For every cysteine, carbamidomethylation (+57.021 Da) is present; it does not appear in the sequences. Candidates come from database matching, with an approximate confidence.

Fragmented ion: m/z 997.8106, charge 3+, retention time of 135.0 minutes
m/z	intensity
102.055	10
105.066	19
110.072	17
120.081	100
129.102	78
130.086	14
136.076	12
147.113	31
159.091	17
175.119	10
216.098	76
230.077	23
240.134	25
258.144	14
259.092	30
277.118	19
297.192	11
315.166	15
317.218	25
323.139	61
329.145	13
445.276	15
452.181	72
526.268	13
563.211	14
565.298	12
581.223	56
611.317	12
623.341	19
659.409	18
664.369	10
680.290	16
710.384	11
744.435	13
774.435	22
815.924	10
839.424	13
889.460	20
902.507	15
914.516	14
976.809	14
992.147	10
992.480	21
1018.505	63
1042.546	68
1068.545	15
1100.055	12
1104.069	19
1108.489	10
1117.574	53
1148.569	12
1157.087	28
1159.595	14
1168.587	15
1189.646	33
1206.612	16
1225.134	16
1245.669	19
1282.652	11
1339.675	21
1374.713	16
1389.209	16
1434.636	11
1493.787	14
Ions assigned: 147.113 -> y1 +K | 565.298 -> y5 | 664.369 -> y6 +V | 914.516 -> y8 +HI | 611.317 -> b5 | 129.102 -> y1-H2O | 130.086 -> y1-NH3 | 258.144 -> y2-H2O | 175.119 -> b3-H2O++ | 240.134 -> b4-NH3++ | 992.147 -> precursor-NH3+++ | 102.055 -> imm(E) | 110.072 -> imm(H) | 120.081 -> imm(F) | 159.091 -> imm(W) | 992.480 -> precursor-NH3+++ iso1
Possible identities:
#1 LRPEDM[Oxidation]FETWEDDLNGIHIVAFAEK: weak
Measured neutral mass: 2990.410 Da

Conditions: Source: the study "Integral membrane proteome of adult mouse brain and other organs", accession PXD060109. Source organism: Mus musculus. Cleavage enzyme: trypsin.